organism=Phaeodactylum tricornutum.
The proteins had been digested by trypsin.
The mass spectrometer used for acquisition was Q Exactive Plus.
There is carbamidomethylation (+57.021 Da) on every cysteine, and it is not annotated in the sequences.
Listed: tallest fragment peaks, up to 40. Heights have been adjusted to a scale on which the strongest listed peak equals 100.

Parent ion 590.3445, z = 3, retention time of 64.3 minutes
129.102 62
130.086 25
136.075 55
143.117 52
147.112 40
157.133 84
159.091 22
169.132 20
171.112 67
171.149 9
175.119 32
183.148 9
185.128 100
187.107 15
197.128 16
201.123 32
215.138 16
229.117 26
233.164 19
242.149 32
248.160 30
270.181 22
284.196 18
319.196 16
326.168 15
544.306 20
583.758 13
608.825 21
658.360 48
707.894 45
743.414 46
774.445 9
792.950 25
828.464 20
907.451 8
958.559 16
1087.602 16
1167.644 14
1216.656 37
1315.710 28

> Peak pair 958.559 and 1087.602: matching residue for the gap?
The distance between the peaks is 129.043, which fits the residue mass of glutamate (E), 129.043.

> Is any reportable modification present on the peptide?
No, there is none to report.

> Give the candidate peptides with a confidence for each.
IAVAVVEEALREGLATK
How sure: 0.99

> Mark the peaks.
129.102  y1-H2O
130.086  y1-NH3
143.117  int. AV-CO
147.112  y1
157.133  a2
171.112  int. AV
185.128  b2
201.123  int. VE-CO
229.117  int. VE
242.149  int. AVA
248.160  y2
270.181  int. VAV
284.196  b3
319.196  y3
544.306  y10++
608.825  y11++
658.360  y12++
707.894  y13++
743.414  y14++
774.445  y7
792.950  y15++
828.464  y16++
958.559  y9
1087.602  y10
1216.656  y11
1315.710  y12

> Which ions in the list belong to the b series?
b2 and b3.

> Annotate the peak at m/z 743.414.
m/z 743.414 = y14++; the last 14 residues (AVVEEALREGLATK), charge 2+.

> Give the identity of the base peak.
The m/z 185.128 peak is b2, meaning the first 2 residues (IA), charge 1+.